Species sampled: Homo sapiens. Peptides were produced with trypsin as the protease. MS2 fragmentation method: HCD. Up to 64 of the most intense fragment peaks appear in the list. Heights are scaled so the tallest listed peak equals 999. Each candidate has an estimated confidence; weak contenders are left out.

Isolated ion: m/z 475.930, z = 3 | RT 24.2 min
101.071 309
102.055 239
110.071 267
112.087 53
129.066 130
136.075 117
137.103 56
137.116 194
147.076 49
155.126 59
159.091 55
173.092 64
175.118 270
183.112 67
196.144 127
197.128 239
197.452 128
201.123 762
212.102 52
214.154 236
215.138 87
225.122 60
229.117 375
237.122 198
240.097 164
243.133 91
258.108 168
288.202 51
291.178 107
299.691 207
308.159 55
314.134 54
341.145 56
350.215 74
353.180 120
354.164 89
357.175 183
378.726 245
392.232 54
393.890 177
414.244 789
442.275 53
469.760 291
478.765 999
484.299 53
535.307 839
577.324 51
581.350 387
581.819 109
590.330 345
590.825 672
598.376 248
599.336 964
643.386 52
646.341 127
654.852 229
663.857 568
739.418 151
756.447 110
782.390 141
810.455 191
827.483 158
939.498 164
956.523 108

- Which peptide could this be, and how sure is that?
  VEQIEAGTPGRLR
Conf.: 0.99

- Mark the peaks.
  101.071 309 imm. Q
102.055 239 imm. E
110.071 267 none
112.087 53 imm. R-NH3
129.066 130 internal AG
136.075 117 none
137.103 56 none
137.116 194 none
147.076 49 none
155.126 59 none
159.091 55 none
173.092 64 none
175.118 270 y1
183.112 67 none
196.144 127 none
197.128 239 none
197.452 128 none
201.123 762 a2
212.102 52 none
214.154 236 none
215.138 87 internal IE-CO
225.122 60 internal IE-H2O
229.117 375 b2
237.122 198 none
240.097 164 internal EQ-H2O
243.133 91 internal IE
258.108 168 internal EQ
288.202 51 y2
291.178 107 y5-NH3²⁺
299.691 207 y5²⁺
308.159 55 none
314.134 54 none
341.145 56 none
350.215 74 y6²⁺
353.180 120 none
354.164 89 none
357.175 183 b3
378.726 245 y7²⁺
392.232 54 none
393.890 177 none
414.244 789 y8²⁺
442.275 53 none
469.760 291 y9-H2O²⁺
478.765 999 y9²⁺
484.299 53 y4-NH3
535.307 839 y10²⁺
577.324 51 none
581.350 387 y5-NH3
581.819 109 none
590.330 345 y11-H2O²⁺
590.825 672 y11-NH3²⁺
598.376 248 y5
599.336 964 y11²⁺
643.386 52 none
646.341 127 none
654.852 229 y12-H2O²⁺
663.857 568 y12²⁺
739.418 151 y7-NH3
756.447 110 y7
782.390 141 none
810.455 191 y8-NH3
827.483 158 y8
939.498 164 y9-NH3
956.523 108 y9

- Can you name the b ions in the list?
  b2 and b3.

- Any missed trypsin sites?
  Number missed: 1, directly after R11.